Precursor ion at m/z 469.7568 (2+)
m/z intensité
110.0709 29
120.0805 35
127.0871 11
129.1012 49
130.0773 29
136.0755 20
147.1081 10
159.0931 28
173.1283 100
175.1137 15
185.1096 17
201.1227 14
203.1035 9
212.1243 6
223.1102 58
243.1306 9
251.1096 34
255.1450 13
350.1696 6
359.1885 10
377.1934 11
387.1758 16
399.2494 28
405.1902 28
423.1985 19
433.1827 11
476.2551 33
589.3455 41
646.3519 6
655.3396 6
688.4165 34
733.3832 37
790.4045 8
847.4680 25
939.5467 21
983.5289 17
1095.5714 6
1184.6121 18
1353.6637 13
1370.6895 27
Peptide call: SYVLGFPR (prob. 0.65)
Observed mass: 937.499 Da
Peak annotations:
223.1102: a2
589.3455: y5
120.0805: F immonium
688.4165: y6
476.2551: y4
136.0755: Y immonium
255.1450: y2-NH3
350.1696: b3

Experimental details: The protease here was trypsin.